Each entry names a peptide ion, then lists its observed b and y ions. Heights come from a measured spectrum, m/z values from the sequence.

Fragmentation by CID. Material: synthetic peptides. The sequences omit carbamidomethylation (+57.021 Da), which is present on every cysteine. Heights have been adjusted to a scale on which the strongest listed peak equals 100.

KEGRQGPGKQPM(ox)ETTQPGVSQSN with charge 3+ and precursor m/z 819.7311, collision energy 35
435.1834	4	y4
469.7620	6	b9++
534.2518	5	y5
655.8353	2	b12++
688.3260	37	y7
720.3566	6	b13++
770.8805	5	b14++
810.4217	6	b8
885.4336	100	b16++
933.9600	3	b17++
938.5167	1	b9
962.4707	9	b18++
993.9629	2	y19++
1012.0049	72	b19++
1018.4800	1	y10
1055.5209	17	b20++
1066.5752	1	b10
1100.5242	5	y21++
1119.5502	19	b21++
1147.5226	1	y11
1163.6279	4	b11
1165.0455	4	y22++
1391.6107	2	y13

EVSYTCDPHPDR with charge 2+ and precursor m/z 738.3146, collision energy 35
316.1503	1	b3
387.1987	25	y3
499.2114	2	y8++
524.2576	2	y4
580.2613	9	b5
621.3104	100	y5
624.2591	33	y10++
651.2588	2	b11++
673.7933	11	y11++
855.3189	25	b7
896.3679	13	y7
997.4156	18	y8
1089.4305	20	b9
1160.4789	5	y9
1247.5110	8	y10
1301.5103	7	b11

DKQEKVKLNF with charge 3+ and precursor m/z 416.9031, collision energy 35
166.0863	38	y1
244.1292	7	b2
280.1292	4	y2
310.6920	4	y5++
315.1663	7	b5++
364.7005	7	b6++
372.1878	6	b3
374.7394	8	y6++
393.2133	7	y3
428.7480	4	b7++
439.2607	6	y7++
485.2900	32	b8++
501.2303	10	b4
503.2900	18	y8++
521.3082	14	y4
542.3115	100	b9++
567.3375	14	y9++
620.3766	23	y5
629.3253	6	b5
728.3937	3	b6

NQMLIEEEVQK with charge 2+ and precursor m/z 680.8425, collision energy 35
243.1088	26	b2
275.1714	5	y2
374.1493	54	b3
487.2333	45	b4
503.2824	22	y4
559.7917	3	y9++
600.3174	37	b5
623.8210	5	y10++
632.3250	35	y5
729.3600	12	b6
761.3676	89	y6
858.4026	12	b7
874.4517	100	y7
987.5357	76	y8
1086.5135	14	b9
1118.5762	79	y9
1214.5721	16	b10